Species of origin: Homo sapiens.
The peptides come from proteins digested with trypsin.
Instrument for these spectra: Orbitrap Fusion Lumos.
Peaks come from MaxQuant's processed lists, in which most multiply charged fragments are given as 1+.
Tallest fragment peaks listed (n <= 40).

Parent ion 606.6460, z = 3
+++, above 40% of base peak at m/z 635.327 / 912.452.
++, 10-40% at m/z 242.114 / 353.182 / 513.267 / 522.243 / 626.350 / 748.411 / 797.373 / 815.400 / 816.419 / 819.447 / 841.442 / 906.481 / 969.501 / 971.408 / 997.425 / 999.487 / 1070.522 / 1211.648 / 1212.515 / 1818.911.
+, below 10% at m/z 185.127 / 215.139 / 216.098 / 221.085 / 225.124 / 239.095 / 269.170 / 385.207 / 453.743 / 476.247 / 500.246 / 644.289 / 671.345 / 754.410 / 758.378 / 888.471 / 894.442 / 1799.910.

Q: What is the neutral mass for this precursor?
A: The calculation (m/z − 1.00728) × 3 returns 1816.916 Da.

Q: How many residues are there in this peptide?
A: Number of residues: 17.

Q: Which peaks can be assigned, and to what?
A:
- y9, 912.45
- b5, 635.33
- b6, 748.41
- b7, 819.45
- b4, 522.24
- int. SPG, 242.11
- b8, 906.48
- y8, 815.40
- y10, 999.49
- y11, 1070.52
- b8-H2O, 888.47
- y9-H2O, 894.44
- y10 2+, 500.25
- y7, 758.38
- y2, 269.17
- b8 2+, 453.74
- y6, 671.35
- int. LA, 185.13

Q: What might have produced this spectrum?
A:
* HQQQLLASPGSSTVDNK(+8)	high, 99%

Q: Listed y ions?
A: y2, y6, y7, y8, y9, y10 and y11.

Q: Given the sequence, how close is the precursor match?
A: The expected m/z is 606.6459, making the error +0.2 ppm.